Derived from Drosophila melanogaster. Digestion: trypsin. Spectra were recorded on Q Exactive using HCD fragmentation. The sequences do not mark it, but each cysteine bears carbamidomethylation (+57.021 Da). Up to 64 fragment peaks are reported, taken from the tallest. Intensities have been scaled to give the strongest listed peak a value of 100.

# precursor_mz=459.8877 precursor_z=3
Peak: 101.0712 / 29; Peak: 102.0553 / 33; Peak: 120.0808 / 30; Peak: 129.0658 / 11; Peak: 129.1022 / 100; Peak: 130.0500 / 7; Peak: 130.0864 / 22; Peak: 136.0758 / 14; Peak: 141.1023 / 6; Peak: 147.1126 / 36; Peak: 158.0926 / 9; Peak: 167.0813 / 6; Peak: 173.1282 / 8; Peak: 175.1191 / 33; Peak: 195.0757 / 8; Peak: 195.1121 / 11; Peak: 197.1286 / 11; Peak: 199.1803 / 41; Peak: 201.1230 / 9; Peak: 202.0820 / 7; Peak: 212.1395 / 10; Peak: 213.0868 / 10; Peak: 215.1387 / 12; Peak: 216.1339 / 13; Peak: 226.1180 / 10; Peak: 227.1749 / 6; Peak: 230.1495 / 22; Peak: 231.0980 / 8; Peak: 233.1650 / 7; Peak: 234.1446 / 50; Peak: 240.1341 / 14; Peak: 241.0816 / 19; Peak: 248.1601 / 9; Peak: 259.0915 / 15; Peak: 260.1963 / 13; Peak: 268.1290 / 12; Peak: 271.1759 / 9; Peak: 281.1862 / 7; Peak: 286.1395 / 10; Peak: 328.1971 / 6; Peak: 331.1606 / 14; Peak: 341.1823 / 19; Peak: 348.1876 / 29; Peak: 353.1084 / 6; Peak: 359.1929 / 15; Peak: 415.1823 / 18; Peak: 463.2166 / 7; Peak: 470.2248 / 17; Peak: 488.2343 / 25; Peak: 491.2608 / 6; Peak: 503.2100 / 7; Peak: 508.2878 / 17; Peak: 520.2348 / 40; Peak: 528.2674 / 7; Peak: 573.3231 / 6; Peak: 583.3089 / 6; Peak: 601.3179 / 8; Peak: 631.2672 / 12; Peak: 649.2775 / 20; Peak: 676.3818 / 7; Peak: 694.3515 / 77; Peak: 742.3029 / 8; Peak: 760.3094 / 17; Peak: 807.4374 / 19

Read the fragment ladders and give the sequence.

The precursor's neutral mass is 1376.641 Da, given m/z 459.8877 and charge 3+.

y series read C-terminus first; origin at water plus a proton (19.018):
y1 147.1126: +128.0948 = K
y2 234.1446: +87.0320 = S
y3 348.1876: +114.0430 = N
y4 463.2166: +115.0290 = D
y5 520.2348: +57.0182 = G
y6 649.2775: +129.0427 = E
From the last y ion up to MH+: 728.37 = a gap that this step does not resolve

The b ions, taken from the N-terminus, build up from a proton (1.007):
b2 230.1495: +229.1422 = a gap that could be K + T
b3 359.1929: +129.0434 = E
b4 488.2343: +129.0414 = E
b5 601.3179: +113.0836 = L/I

The complement of y 649.2775 lies 128.06 from b 601.3179: Q

The steps fix <gap 229.1422>EELQEGDNSK, where a mass stands for residues that they leave open. I and L are not distinguished.

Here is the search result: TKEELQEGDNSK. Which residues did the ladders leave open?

229.1422 Da is TK, whose residues add up to 229.143.
Total: 1376.642 Da calculated, 1376.641 Da from the precursor.

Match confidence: 0.99
Fragment assignments: Imm-Q at 101.0712; Imm-E at 102.0553; y1-H2O at 129.1022; y1-NH3 at 130.0864; y1 at 147.1126; b2-H2O at 212.1395; y2-H2O at 216.1339; b2 at 230.1495; y2 at 234.1446; y3-NH3 at 331.1606; b3-H2O at 341.1823; y3 at 348.1876; b3 at 359.1929; y4 at 463.2166; b4-H2O at 470.2248; b4 at 488.2343; y5-NH3 at 503.2100; y5 at 520.2348; a5 at 573.3231; b5-H2O at 583.3089; b5 at 601.3179; y6-H2O at 631.2672; y6 at 649.2775; y7-NH3 at 760.3094